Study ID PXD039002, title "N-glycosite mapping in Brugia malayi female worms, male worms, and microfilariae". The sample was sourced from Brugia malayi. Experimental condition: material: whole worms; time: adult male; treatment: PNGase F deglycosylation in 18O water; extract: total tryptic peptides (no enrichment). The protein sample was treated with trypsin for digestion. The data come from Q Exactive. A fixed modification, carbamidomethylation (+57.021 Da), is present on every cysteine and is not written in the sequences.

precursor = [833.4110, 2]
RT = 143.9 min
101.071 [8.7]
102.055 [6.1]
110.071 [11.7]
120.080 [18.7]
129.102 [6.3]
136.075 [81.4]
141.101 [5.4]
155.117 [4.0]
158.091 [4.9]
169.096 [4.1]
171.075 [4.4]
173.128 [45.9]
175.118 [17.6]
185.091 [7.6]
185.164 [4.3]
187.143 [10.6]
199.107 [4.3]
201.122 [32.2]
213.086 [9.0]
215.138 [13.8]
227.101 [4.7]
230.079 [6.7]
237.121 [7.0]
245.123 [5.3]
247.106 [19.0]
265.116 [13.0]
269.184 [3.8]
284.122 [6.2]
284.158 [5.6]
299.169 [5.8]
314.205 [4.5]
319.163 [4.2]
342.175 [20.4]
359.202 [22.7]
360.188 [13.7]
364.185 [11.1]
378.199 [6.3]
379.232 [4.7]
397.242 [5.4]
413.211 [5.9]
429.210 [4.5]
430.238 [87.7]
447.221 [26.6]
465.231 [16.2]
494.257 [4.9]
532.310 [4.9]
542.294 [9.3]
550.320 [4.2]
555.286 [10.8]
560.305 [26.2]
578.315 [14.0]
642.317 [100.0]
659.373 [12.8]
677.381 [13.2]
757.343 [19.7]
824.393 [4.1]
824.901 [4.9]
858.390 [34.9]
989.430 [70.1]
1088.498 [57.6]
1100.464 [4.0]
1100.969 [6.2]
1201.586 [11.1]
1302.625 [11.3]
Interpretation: SLYTLVMTDPDAPSR - 0.99
Mods: none | Chemical formula: C72H116N18O25S | Monoisotopic mass: 1664.8080 Da | Cleavages seen: 11 of 14 | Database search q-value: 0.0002 | Protein: Bm3952, isoform b (Bm1_41005, A0A0H5SCA5) | Observed mass: 1664.807 Da
Marked peaks: 136.075 is imm(Y) | 141.101 is int. AP-28 | 158.091 is y1-17 | 169.096 is int. AP | 173.128 is a2 | 175.118 is y1 | 185.091 is int. PS | 187.143 is int. TL-28 | 201.122 is b2 | 213.086 is int. DP | 215.138 is int. TL | 237.121 is int. YT-28 | 245.123 is y2-17 | 247.106 is int. YT-18 | 265.116 is int. YT | 284.122 is int. PDA | 314.205 is int. TLV | 342.175 is y3-17 | 359.202 is y3 | 360.188 is int. LYT-18 | 364.185 is b3 | 378.199 is int. LYT | 413.211 is y4-17 | 430.238 is y4 | 447.221 is b4-18 | 465.231 is b4 | 550.320 is a5 | 560.305 is b5-18 | 578.315 is b5 | 642.317 is y6 | 659.373 is b6-18 | 677.381 is b6 | 757.343 is y7 | 824.393 is precursor-18^2 | 824.901 is precursor-18^2+i | 858.390 is y8 | 989.430 is y9 | 1088.498 is y10 | 1201.586 is y11 | 1302.625 is y12